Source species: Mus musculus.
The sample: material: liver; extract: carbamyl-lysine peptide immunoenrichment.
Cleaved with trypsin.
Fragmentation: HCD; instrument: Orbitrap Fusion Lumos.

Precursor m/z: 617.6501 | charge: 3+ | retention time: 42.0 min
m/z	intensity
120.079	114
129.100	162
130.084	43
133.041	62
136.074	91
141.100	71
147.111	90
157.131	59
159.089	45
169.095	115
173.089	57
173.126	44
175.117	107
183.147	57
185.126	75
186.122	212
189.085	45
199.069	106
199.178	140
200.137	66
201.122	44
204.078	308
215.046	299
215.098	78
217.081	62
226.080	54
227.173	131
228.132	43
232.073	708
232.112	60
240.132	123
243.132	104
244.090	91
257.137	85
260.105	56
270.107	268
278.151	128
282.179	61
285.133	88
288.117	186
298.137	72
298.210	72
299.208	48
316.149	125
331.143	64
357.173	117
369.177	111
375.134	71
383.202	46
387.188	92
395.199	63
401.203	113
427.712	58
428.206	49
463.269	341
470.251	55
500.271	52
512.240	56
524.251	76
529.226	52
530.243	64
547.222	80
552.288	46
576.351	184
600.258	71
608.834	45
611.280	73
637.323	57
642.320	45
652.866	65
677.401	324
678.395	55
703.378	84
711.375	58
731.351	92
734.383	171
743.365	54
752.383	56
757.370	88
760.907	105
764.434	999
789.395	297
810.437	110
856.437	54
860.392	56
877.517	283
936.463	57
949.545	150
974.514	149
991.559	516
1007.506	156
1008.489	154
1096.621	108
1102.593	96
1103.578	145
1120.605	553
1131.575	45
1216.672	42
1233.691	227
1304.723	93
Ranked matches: {"AC(cam)VDTALENLSTLK(cam)MK": "90%"}
Mods: carbamidomethylation on C2 and carbamidomethylation on K14
Molecular formula: C77H135N21O27S2
Theoretical neutral mass: 1849.9278 Da
Intensity explained: 59%
From protein: Fatty acid synthase (Fasn, P19096)
Species: Mus musculus
Neutral mass: 1849.928 Da
Fragment annotation:
130.08: y1-NH3
133.04: imm(C(cam))
147.11: y1
189.09: internal-ST
199.07: internal-DT-H2O
200.14: internal-NL-CO
201.12: internal-LS
204.08: a2
217.08: internal-DT
228.13: internal-NL
232.07: b2
232.11: internal-C(cam)V-CO
243.13: internal-LE
260.11: internal-C(cam)V
270.11: internal-DTA-H2O
278.15: y2
288.12: internal-DTA
299.21: internal-LK(cam)
316.15: internal-VDT
331.14: b3
375.13: internal-C(cam)VD
387.19: internal-VDTA
401.20: internal-DTAL
463.27: y3
547.22: b5
552.29: y9-NH3 2+
576.35: y4
608.83: y10-NH3 2+
652.87: y11 2+
677.40: y5
703.38: y12 2+
731.35: b7
752.38: y13-NH3 2+
760.91: y13 2+
764.43: y6
810.44: y14 2+
860.39: b8
877.52: y7
991.56: y8
1102.59: y9-H2O
1103.58: y9-NH3
1120.61: y9
1216.67: y10-NH3
1233.69: y10
1304.72: y11